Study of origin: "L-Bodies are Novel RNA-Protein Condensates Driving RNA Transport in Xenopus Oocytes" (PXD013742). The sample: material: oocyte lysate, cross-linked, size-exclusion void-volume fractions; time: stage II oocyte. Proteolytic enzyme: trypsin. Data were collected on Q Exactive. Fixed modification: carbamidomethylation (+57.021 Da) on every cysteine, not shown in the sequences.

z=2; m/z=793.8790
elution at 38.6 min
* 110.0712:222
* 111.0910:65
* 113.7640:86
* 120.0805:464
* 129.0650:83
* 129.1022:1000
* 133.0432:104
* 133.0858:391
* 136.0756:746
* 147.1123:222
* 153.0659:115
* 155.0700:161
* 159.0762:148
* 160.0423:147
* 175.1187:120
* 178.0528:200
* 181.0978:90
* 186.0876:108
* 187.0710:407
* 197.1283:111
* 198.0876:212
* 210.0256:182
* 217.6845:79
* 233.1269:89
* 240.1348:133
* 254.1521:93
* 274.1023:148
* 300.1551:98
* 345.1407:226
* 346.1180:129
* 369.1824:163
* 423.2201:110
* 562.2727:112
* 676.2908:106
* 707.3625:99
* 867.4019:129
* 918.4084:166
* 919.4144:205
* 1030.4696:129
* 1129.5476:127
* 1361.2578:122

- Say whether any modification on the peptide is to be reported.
  No, none to report.

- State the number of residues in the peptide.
  14 residues.

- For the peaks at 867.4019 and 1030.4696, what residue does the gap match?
  It works out to 163.0677, which fits tyrosine (Y) (residue mass 163.0633).

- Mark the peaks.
  - 147.1123: y1
- 423.2201: y3
- 707.3625: y6
- 867.4019: y7
- 1030.4696: y8
- 1129.5476: y9
- 159.0762: b2
- 345.1407: b4
- 129.1022: y1-H2O
- 198.0876: b3-H2O
- 919.4144: b9-H2O
- 274.1023: SGE internal
- 300.1551: GEI internal
- 346.1180: CGQ internal
- 120.0805: Imm-F
- 133.0432: Imm-C(cam)
- 136.0756: Imm-Y

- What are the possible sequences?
  ASGEIVYCGQVFEK
Conf.: 99%